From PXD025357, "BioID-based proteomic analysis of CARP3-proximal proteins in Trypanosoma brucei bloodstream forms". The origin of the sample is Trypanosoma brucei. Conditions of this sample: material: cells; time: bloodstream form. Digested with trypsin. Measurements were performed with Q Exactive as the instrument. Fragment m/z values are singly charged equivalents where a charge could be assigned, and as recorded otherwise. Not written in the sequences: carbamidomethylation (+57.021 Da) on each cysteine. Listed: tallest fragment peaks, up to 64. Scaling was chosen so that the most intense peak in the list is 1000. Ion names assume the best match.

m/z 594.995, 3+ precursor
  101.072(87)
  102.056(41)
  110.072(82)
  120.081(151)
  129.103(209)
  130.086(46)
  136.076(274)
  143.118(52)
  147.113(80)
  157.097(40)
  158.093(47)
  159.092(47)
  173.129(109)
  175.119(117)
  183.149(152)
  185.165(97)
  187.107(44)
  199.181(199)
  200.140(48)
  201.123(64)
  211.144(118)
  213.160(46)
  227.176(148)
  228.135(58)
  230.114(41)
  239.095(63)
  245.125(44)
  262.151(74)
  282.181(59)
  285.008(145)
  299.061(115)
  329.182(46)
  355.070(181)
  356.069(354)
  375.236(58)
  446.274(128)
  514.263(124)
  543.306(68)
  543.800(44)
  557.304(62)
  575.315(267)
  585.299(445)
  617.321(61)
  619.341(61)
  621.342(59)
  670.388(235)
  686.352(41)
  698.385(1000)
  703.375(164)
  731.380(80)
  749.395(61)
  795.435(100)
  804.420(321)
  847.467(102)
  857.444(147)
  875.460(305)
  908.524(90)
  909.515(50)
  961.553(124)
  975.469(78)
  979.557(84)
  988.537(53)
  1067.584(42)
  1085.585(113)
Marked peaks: 698.385 b6, 585.299 b5, 804.420 y7, 875.460 y8, 575.315 y5, 670.388 a6, 703.375 y6, 183.149 LP-CO internal, 120.081 b2-NH3^2, 857.444 y8-H2O, 446.274 y4, 514.263 b4, 961.553 b9-H2O, 211.144 LP internal, 175.119 y1, 1085.585 y10, 173.129 LS-CO internal, 795.435 b7, 908.524 b8, 101.072 imm(Q), 979.557 b9, 262.151 y2, 543.306 y10^2, 201.123 LS internal, 557.304 y5-H2O, 282.181 ALP internal, 375.236 y3, 988.537 y9, 158.093 y1-NH3, 245.125 y2-NH3, 1067.584 y10-H2O, 686.352 y6-NH3, 230.114 TQ internal, 102.056 imm(E)
Shortlist:
1. RVEEALPLATQEALSR	99%
Elemental formula: C76H131N23O26; Calculated mass: 1781.9636 Da; Explained intensity: 63%; Bond coverage: 12 of 15; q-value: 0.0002; Protein's organism: Trypanosoma brucei; Precursor neutral mass: 1781.963 Da